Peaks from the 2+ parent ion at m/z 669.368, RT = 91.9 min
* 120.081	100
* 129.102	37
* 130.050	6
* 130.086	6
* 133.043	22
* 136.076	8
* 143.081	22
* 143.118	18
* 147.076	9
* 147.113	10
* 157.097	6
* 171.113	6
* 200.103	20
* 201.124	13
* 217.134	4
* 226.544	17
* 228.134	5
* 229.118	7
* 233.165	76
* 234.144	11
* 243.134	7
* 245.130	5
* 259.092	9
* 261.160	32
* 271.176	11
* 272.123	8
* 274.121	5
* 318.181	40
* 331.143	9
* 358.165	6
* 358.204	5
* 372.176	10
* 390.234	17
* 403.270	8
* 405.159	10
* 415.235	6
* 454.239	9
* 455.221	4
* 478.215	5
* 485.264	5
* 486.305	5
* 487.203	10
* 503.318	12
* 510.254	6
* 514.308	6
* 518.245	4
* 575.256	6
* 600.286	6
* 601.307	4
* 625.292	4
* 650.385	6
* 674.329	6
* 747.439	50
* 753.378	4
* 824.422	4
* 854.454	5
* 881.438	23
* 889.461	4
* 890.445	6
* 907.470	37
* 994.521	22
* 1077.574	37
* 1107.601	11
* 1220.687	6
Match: FLGIC[Carbamidomethyl]PFLGVSK
Confidence in the match: almost certain, 99%
PTMs: carbamidomethylation on C5
Chemical formula: C64H100N14O15S
Monoisotopic mass: 1336.7213 Da
Matched intensity: 65%
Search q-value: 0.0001
Observed mass: 1336.721 Da
Stretches of unproven order: F1-L2, G9-V10
Identified fragments:
* 120.081	100 [F immonium]
* 129.102	37 [y1-18]
* 130.050	6 [unknown]
* 130.086	6 [y1-17]
* 133.043	22 [C(cam) immonium]
* 136.076	8 [unknown]
* 143.081	22 [unknown]
* 143.118	18 [internal-LG-28]
* 147.076	9 [unknown]
* 147.113	10 [y1]
* 157.097	6 [internal-GV]
* 171.113	6 [internal-LG]
* 200.103	20 [unknown]
* 201.124	13 [unknown]
* 217.134	4 [internal-PF-28]
* 226.544	17 [unknown]
* 228.134	5 [unknown]
* 229.118	7 [unknown]
* 233.165	76 [a2]
* 234.144	11 [y2]
* 243.134	7 [unknown]
* 245.130	5 [internal-PF]
* 259.092	9 [unknown]
* 261.160	32 [b2]
* 271.176	11 [unknown]
* 272.123	8 [unknown]
* 274.121	5 [internal-IC[Carbamidomethyl]]
* 318.181	40 [b3]
* 331.143	9 [internal-GIC[Carbamidomethyl]]
* 358.165	6 [unknown]
* 358.204	5 [unknown]
* 372.176	10 [unknown]
* 390.234	17 [y4]
* 403.270	8 [unknown]
* 405.159	10 [internal-C[Carbamidomethyl]PF]
* 415.235	6 [internal-PFLG]
* 454.239	9 [y8^2]
* 455.221	4 [unknown]
* 478.215	5 [unknown]
* 485.264	5 [unknown]
* 486.305	5 [unknown]
* 487.203	10 [unknown]
* 503.318	12 [y5]
* 510.254	6 [unknown]
* 514.308	6 [unknown]
* 518.245	4 [internal-IC[Carbamidomethyl]PF]
* 575.256	6 [unknown]
* 600.286	6 [unknown]
* 601.307	4 [unknown]
* 625.292	4 [unknown]
* 650.385	6 [y6]
* 674.329	6 [unknown]
* 747.439	50 [y7]
* 753.378	4 [unknown]
* 824.422	4 [unknown]
* 854.454	5 [unknown]
* 881.438	23 [unknown]
* 889.461	4 [y8-18]
* 890.445	6 [y8-17]
* 907.470	37 [y8]
* 994.521	22 [unknown]
* 1077.574	37 [y10]
* 1107.601	11 [unknown]
* 1220.687	6 [unknown]
Looks chimeric with: AAGVDIEELIIGAKDAYEK, charge 3, m/z 669.02; its peaks: b2 143.081, b3 200.103, y4 510.254, y6 753.378, y8 881.438, y9 994.521, y10 1107.601, y11 1220.687

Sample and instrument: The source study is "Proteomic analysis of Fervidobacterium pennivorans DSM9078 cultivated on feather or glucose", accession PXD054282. This one is from Fervidobacterium pennivorans DSM 9078. Digestion: trypsin. The mass spectrometer was Orbitrap Exploris 480.